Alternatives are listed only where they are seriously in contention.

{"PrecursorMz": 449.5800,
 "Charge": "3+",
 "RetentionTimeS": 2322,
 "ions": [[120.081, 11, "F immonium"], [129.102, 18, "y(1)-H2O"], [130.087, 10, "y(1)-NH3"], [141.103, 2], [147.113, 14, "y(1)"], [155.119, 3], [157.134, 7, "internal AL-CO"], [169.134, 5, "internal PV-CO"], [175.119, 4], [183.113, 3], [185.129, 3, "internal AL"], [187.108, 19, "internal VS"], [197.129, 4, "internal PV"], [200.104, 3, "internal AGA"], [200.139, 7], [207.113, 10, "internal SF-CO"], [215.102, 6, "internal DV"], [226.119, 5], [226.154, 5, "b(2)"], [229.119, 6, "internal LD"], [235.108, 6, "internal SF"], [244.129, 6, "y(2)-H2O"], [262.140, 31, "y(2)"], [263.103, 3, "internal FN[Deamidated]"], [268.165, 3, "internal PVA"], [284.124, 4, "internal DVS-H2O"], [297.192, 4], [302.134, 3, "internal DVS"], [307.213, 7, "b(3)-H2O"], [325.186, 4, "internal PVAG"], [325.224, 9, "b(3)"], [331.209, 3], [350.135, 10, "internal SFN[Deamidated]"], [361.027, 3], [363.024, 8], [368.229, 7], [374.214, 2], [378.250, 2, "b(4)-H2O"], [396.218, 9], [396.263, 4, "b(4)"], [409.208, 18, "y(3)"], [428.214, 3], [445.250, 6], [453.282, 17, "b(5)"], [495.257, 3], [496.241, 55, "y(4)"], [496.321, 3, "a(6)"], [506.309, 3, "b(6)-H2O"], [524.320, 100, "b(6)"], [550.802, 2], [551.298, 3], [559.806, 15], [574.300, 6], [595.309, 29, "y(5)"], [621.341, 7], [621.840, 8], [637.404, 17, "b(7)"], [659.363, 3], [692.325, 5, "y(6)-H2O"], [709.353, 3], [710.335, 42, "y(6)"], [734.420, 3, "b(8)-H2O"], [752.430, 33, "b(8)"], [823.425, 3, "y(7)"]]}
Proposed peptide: KPVAGALDVSFN[Deamidated]K (highly likely)
Theoretical neutral mass: 1345.7242 Da
Precursor mass error: -4.4 ppm
Protein's organism: Homo sapiens
Precursor neutral mass: 1345.718 Da

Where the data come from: The sample comes from Homo sapiens. Enzyme: trypsin. Fragmentation | HCD.